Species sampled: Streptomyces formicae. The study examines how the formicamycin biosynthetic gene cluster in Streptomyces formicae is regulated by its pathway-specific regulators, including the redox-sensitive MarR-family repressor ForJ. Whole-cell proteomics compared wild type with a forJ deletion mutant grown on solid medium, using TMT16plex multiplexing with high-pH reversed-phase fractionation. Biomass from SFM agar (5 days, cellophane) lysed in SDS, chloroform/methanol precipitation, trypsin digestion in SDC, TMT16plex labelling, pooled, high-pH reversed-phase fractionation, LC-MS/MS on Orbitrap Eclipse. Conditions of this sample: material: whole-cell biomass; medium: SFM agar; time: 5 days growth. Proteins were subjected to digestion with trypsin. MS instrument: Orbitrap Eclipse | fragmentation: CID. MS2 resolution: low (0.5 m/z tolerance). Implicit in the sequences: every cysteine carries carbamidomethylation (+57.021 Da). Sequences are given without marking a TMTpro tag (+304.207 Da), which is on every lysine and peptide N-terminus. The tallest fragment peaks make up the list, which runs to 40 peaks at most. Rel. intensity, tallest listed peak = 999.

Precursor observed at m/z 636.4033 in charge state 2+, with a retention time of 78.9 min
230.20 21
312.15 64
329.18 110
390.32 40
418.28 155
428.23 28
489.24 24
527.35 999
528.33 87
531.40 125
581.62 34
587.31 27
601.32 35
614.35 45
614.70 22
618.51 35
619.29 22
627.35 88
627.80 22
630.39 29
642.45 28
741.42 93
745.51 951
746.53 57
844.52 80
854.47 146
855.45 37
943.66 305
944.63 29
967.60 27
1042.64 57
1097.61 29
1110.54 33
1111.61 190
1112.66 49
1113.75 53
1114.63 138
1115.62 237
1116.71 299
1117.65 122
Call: LIVDVVPGR (almost certain)
PTMs: only the fixed ones
Elemental formula: C52[13C]7H103N13[15N]2O15
Bond coverage: 7 of 8
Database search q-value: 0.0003
Precursor neutral mass: 1270.792 Da
Stretches of unproven order: P7-G8
Fragment annotation:
- 312.15: y3-NH3
- 329.18: y3
- 390.32: a1
- 418.28: b1
- 428.23: y4
- 527.35: y5
- 528.33: y5 M+1
- 531.40: b2
- 627.35: prec-H2O 2+
- 630.39: b3
- 642.45: y6
- 741.42: y7
- 745.51: b4
- 746.53: b4 M+1
- 844.52: b5
- 854.47: y8
- 855.45: y8 M+1
- 943.66: b6
- 944.63: b6 M+1
- 1097.61: b8